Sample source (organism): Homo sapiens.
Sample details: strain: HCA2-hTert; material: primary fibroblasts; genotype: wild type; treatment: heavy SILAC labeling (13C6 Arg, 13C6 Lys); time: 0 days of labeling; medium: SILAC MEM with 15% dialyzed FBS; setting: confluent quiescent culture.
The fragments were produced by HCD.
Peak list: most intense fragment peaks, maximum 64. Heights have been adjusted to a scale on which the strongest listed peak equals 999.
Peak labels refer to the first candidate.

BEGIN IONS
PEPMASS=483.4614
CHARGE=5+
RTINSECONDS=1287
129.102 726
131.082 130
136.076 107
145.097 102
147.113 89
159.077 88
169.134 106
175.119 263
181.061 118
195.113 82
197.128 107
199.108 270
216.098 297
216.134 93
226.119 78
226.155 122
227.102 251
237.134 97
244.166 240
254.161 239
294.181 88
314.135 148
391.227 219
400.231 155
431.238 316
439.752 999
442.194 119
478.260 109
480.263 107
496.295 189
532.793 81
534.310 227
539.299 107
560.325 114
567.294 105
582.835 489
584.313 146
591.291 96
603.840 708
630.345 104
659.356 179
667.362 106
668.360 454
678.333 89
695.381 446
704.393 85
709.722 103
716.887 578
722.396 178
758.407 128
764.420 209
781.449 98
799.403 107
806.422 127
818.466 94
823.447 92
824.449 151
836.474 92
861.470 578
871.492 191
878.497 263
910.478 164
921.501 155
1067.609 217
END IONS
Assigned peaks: 175.12 = y_1 +R, 400.23 = y_3 +PQ, 781.45 = y_6 +PQR, 391.23 = y_6++, 878.50 = y_7 +P, 439.75 = y_7++, 496.30 = y_8++ +I, 560.33 = y_9++ +Q, 603.84 = y_10++ +S, 668.36 = y_11++ +E, 716.89 = y_12++ +P, 478.26 = y_12+++, 824.45 = y_14++ +SK, 709.72 = y_18+++, 159.08 = b_2 +AS, 667.36 = y_5-NH3, 764.42 = y_6-NH3, 861.47 = y_7-NH3, 431.24 = y_7-NH3++, 659.36 = y_11-H2O++, 131.08 = a_2, 195.11 = internal PP, 199.11 = internal PE-CO, 216.10 = internal SQ, 216.13 = internal SK, 226.12 = internal QP, 226.16 = internal KP, 227.10 = internal PE, 254.16 = internal PR, 314.14 = internal PES, 442.19 = internal PESQ, 695.38 = internal PRPESK
Proposed sequence: ASQPRPESKPESQIPPQRPQR (99%)
Modified residues: none
Molecular formula: C102H169N35O33
Monoisotopic mass: 2412.2622 Da
Share of listed intensity explained: 62%
From protein: Ras GTPase-activating protein-binding protein 1 (G3BP1, Q13283)
Position in protein: 279-299
Organism: Homo sapiens
Measured neutral mass: 2412.271 Da
Order not shown by the fragments: A1-S2, P4-E7, S8-K9, P16-R18, P19-Q20
Probably mixed in: ATNPPVIQEEKPK (3+, m/z 484.27): 147.11 = y_1, 244.17 = y_2, 630.35 = y_5, 758.41 = y_6, 871.49 = y_7, 1067.61 = y_9